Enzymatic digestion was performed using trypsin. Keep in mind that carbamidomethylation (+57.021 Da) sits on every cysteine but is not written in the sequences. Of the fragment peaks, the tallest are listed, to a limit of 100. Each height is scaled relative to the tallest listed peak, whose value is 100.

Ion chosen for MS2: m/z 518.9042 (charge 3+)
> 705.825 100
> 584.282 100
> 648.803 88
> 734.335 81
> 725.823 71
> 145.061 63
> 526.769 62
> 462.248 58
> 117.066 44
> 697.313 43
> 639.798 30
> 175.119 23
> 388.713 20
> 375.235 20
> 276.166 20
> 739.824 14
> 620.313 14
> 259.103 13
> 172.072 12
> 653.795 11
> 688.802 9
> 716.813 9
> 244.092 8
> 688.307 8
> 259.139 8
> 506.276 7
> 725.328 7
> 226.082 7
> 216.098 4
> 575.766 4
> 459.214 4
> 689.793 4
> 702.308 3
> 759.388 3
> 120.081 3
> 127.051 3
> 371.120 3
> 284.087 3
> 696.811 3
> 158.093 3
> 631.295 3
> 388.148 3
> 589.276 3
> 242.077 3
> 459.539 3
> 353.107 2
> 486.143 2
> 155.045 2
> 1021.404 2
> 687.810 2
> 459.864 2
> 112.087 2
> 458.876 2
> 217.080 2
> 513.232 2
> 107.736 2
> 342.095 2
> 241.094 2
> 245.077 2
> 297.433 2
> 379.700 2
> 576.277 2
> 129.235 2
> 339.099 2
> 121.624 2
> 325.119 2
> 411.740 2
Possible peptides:
- SGNEDEFRNMVTR (99%)
Modifications: none
Intensity explained: 90%
Bonds covered: 12 of 12
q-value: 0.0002
Measured neutral mass: 1553.691 Da
Residues whose order the peaks leave open: none
Fragment ions:
112.087 immonium R-NH3
117.066 a2
120.081 immonium F
127.051 b2-H2O
145.061 b2
158.093 y1-NH3
172.072 internal GN
175.119 y1
216.098 internal NE-CO
217.080 internal ED-CO
226.082 internal NE-H2O
241.094 b3-H2O
242.077 b3-NH3
244.092 internal NE
245.077 internal ED
259.103 b3
259.139 y2-NH3
276.166 y2
371.120 b4-NH3
375.235 y3
388.148 b4
388.713 y6++
462.248 y7++
486.143 b5-NH3
506.276 y4
513.232 precursor-NH3+++
526.769 y8++
575.766 y9-NH3++
584.282 y9++
620.313 y5
639.798 y10-H2O++
648.803 y10++
697.313 y11-NH3++
705.825 y11++
725.328 y12-H2O++
725.823 y12-NH3++
734.335 y12++
759.388 y6-NH3